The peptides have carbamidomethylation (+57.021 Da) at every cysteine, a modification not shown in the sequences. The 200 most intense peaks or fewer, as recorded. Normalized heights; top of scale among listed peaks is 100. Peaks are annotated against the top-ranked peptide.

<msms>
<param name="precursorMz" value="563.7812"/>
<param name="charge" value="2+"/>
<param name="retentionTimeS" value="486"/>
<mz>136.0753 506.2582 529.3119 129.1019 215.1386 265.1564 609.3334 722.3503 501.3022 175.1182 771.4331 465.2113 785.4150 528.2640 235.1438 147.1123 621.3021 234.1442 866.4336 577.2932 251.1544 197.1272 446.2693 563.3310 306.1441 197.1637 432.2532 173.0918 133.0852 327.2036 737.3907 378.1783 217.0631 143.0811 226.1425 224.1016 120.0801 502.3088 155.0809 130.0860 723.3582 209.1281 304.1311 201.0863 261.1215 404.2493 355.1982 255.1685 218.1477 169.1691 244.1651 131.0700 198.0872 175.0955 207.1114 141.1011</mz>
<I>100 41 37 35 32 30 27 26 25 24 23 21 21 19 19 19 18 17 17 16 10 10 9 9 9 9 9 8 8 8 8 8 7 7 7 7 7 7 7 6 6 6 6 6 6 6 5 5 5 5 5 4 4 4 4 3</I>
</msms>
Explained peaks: 147.1123 is y1, 218.1477 is y2, 378.1783 is y3, 465.2113 is y4, 621.3021 is y6, 722.3503 is y7, 528.2640 is y10++, 143.0811 is b2, 306.1441 is b3, 506.2582 is b5, 129.1019 is y1-H2O, 130.0860 is y1-NH3, 136.0753 is imm Y, 723.3582 is y7 isotope
Call: AAYVTGVSCAK
Confidence: 99%
Not ruled out: none
Formula: C48H79N13O16S
Precursor error: -0.9 ppm
Bonds covered: 9 of 10
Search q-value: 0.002
Neutral mass: 1125.548 Da
Peptide ends: one end was not made by the enzyme

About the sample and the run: The sample originates from Arabidopsis thaliana. Sample details: material: recombinant GST-RCD1 protein; extract: TiO2 phosphopeptide enrichment. Cleaved with trypsin. The mass spectrometer used was Q Exactive HF, with HCD as the fragmentation method.